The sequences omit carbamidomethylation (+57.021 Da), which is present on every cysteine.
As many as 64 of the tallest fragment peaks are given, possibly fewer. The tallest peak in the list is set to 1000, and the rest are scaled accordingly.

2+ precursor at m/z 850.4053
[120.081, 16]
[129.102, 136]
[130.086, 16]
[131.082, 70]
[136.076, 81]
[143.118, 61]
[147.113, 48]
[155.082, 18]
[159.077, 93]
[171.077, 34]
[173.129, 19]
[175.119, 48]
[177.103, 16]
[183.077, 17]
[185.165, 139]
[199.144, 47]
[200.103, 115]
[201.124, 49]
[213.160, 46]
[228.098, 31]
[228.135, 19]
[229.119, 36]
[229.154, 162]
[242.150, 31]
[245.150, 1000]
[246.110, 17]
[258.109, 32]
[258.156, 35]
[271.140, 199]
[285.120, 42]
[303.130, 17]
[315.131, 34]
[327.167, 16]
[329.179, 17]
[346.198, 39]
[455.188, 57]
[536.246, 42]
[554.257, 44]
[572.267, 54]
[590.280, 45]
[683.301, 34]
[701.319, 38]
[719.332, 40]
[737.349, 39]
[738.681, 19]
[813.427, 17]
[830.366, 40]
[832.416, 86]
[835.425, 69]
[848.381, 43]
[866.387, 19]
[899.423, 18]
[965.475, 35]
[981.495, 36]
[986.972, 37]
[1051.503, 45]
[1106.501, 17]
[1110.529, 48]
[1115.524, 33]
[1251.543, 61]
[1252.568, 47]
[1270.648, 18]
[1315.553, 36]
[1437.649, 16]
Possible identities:
  SASGSTVEFKDTGSTP[Oxidation]I | 0.75
Fragment assignments: 245.150 [y2+] | 346.198 [y3+] | 981.495 [y9+] | 1110.529 [y10+] | 159.077 [b2+] | 246.110 [b3+] | 303.130 [b4+] | 590.280 [b7+] | 719.332 [b8+] | 866.387 [b9+] | 228.098 [b3-H2O+] | 285.120 [b4-H2O+] | 572.267 [b7-H2O+] | 701.319 [b8-H2O+] | 848.381 [b9-H2O+] | 1437.649 [b15-H2O+] | 131.082 [a2+] | 173.129 [int TV-CO] | 201.124 [int TV] | 229.119 [int VE] | 120.081 [F immonium]

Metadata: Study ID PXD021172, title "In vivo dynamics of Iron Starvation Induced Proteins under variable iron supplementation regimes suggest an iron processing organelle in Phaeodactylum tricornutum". Source organism: Phaeodactylum tricornutum. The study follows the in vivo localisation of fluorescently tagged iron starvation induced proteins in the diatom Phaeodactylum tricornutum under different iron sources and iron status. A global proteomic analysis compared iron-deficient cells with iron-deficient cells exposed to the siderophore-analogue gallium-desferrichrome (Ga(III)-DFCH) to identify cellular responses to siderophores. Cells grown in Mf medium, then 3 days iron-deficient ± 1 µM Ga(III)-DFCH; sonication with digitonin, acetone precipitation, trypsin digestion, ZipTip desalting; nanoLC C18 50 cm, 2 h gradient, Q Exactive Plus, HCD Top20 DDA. Sample conditions: material: cells. The digestion used trypsin. MS used: Q Exactive Plus.